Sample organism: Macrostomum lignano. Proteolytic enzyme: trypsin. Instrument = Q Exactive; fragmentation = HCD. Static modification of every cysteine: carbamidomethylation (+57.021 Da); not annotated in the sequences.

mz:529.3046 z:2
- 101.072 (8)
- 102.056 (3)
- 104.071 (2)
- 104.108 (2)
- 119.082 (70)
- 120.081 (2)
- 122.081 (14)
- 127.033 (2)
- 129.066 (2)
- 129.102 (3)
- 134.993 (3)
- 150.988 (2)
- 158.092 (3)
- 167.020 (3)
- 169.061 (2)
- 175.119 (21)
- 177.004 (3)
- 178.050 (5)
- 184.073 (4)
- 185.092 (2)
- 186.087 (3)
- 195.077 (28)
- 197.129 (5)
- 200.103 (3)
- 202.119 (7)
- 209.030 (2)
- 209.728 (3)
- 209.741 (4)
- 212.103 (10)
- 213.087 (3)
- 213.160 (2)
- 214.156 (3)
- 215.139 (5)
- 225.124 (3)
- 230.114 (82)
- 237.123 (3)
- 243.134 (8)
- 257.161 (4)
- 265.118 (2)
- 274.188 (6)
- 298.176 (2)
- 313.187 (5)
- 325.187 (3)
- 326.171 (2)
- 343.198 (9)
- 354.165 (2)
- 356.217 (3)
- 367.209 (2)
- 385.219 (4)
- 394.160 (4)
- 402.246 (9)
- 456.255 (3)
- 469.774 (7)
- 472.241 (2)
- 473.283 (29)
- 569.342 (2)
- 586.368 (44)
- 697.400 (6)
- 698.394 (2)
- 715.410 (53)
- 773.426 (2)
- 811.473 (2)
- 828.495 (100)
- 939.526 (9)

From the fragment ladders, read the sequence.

A precursor at m/z 529.3046 with charge 2+ means a neutral mass of 1056.595 Da.

y ladder, starting at 19.018 for water plus a proton, read from the C-terminus:
y1 175.119: +156.101 = R
y2 274.188: +99.069 = V
y3 402.246: +128.058 = Q
y4 473.283: +71.037 = A
y5 586.368: +113.085 = L/I
y6 715.410: +129.042 = E
y7 828.495: +113.085 = L/I
End of the y ladder to MH+: 229.11 = a gap that may be Q + T (this step gives no order)

b series, N-terminal residue first, counted from a proton (1.007):
b2 230.114: +229.107 = a gap that may be Q + T (this step gives no order)
b3 343.198: +113.084 = L/I
b4 472.241: +129.043 = E

Reading, N- to C-terminus: {229.107}LELAQVR (unresolved stretches are given as masses). Any L could be I.

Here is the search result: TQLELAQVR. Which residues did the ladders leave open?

229.107: TQ, 229.106 by calculation
Total: 1056.593 Da calculated, 1056.595 Da from the precursor.

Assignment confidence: almost certain
Marked peaks: 101.072 immonium Q; 102.056 immonium E; 158.092 y1-NH3+; 175.119 y1+; 200.103 int(AQ); 202.119 a2+; 212.103 b2-H2O+; 213.087 b2-NH3+; 215.139 int(LE-CO); 225.124 int(LE-H2O); 230.114 b2+; 243.134 int(LE); 257.161 y2-NH3+; 274.188 y2+; 313.187 int(LAQ); 325.187 b3-H2O+; 326.171 b3-NH3+; 343.198 b3+; 356.217 int(LEL); 385.219 y3-NH3+; 402.246 y3+; 456.255 y4-NH3+; 469.774 y8-H2O++; 472.241 b4+; 473.283 y4+; 569.342 y5-NH3+; 586.368 y5+; 697.400 y6-H2O+; 715.410 y6+; 811.473 y7-NH3+; 828.495 y7+; 939.526 y8-NH3+